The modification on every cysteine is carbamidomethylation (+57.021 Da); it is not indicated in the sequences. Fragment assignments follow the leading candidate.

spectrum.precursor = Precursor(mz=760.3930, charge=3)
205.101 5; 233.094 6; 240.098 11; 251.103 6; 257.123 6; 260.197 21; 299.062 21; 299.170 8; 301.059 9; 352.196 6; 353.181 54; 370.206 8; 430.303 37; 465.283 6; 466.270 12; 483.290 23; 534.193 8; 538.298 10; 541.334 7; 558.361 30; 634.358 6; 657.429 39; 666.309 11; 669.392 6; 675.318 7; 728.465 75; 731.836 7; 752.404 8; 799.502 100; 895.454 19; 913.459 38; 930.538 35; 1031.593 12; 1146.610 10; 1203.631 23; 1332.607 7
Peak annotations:
260.197 → y2 +LK
430.303 → y4 +GL
558.361 → y5 +Q
657.429 → y6 +V
728.465 → y7 +A
799.502 → y8 +A
930.538 → y9 +M
1031.593 → y10 +T
1146.610 → y11 +D
1203.631 → y12 +G
257.123 → b2 +QQ
370.206 → b3 +L
483.290 → b4 +L
669.392 → b6 +SV
913.459 → b8 +ED
541.334 → y5-NH3
240.098 → b2-NH3
352.196 → b3-H2O
353.181 → b3-NH3
465.283 → b4-H2O
466.270 → b4-NH3
895.454 → b8-H2O
1332.607 → b12-NH3
205.101 → int(TM-CO)
233.094 → int(TM)
299.170 → int(AVQ)
Peptide candidates:
1) QQLLSVEDYGDTMAAVQGLLK | 99%
Chemical formula: C99H163N25O34S | Theoretical neutral mass: 2278.1515 Da | Share of listed intensity explained: 87% | Bonds covered: 15 of 20 | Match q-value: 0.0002 | Precursor neutral mass: 2278.157 Da

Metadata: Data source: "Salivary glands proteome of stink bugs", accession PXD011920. Conditions of this sample: material: salivary glands (mature females); extract: soluble protein, trypsin digest. The peptides come from proteins digested with trypsin. The measurements were made on Q Exactive Plus.